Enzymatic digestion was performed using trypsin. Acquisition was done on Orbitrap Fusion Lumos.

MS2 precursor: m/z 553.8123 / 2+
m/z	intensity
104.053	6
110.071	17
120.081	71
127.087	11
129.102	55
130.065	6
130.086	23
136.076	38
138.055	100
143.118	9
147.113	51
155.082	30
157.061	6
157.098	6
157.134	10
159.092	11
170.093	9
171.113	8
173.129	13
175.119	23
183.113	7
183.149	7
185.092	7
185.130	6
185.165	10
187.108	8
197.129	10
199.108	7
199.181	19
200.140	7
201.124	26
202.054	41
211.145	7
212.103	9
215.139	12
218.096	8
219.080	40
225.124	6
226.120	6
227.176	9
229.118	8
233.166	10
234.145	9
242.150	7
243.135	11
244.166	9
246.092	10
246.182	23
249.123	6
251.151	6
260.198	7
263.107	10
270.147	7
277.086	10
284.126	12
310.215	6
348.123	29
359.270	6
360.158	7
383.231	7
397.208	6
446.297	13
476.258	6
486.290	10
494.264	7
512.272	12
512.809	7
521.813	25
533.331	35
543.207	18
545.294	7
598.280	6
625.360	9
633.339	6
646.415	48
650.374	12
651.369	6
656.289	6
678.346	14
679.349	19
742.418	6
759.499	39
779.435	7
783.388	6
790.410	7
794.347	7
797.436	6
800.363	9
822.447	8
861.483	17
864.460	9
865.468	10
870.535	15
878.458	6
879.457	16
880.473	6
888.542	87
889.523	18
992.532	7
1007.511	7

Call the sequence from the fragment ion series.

In neutral form, the 2+ precursor at m/z 553.8123 has a mass of 1105.610 Da.

y series (read from the C-terminus; start 19.018, water plus a proton):
y1 147.113: +128.095 = K
y2 246.182: +99.069 = V
y3 359.270: +113.088 = L/I
y4 446.297: +87.027 = S
y5 533.331: +87.034 = S
y6 646.415: +113.084 = L/I
y7 759.499: +113.084 = L/I
y8 888.542: +129.043 = E
Subtracting the last y ion from MH+: 218.08 = a gap, perhaps A + M(+15.99), or M + S

b series, N-terminal end first, starting from the mass of a proton (1.007):
b2 219.080: +218.073 = a gap, perhaps A + M(+15.99), or M + S
b3 348.123: +129.043 = E

Combined: <gap 218.073>ELLSSLVK. These steps give only the mass of each gap. L is written for L/I.

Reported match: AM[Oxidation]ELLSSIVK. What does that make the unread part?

218.073 = AM[Oxidation] (calculated 218.073)
Total: 1105.605 Da calculated, 1105.610 Da from the precursor.

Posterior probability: 99%
Fragment assignments: y8+ at 888.542, y1-H2O+ at 129.102, y1+ at 147.113, y6+ at 646.415, b2+ at 219.080, y7+ at 759.499, y5+ at 533.331, b2-CH4SO+ at 155.082, b3+ at 348.123, precursor-CH4SO++ at 521.813, y1-NH3+ at 130.086, y2+ at 246.182, y8-H2O+ at 870.535, y4+ at 446.297, b3-CH4SO+ at 284.126, precursor-NH3++ at 545.294, y3+ at 359.270, b4-CH4SO+ at 397.208, imm M at 104.053